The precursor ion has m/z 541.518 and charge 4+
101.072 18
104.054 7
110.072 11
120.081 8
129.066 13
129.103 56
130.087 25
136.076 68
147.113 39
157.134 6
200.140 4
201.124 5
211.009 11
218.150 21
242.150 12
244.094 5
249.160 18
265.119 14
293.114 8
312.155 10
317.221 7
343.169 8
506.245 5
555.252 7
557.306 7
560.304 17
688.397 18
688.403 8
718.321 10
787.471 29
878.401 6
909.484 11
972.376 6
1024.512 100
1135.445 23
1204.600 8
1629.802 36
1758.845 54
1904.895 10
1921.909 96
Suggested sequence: GAIYEGRPN[Deamidated]GMNDVKNEVAK
Reliability: 90%
Other candidates: -
PTMs: deamidation on N9; Calculated mass: 2162.0426 Da; Backbone bonds with an ion: 11 of 19; Protein's organism: Bacillus subtilis; Observed mass: 2162.043 Da; Order not fixed by the main ion series: G1-A2, G6-N9, G10-D13, N16-E17
Annotation: y17 1921.909; immonium Y 136.076; y1-H2O 129.103; y16 1758.845; y1 147.113; y15 1629.802; y7 787.471; y1-NH3 130.087; y2 218.150; y6 688.397; a2 101.072; y5 560.304; internal YE-CO 265.119; b2 129.066; b3 242.150; y17-NH3 1904.895; y11 1204.600; internal YE 293.114; y3 317.221; immonium M 104.054; y2-NH3 201.124; internal NE 244.094; y2-H2O 200.140

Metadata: Organism of origin: Bacillus subtilis subsp. subtilis str. 168. Sample conditions: strain: 168. Digestion enzyme: trypsin. Instrument = Q Exactive.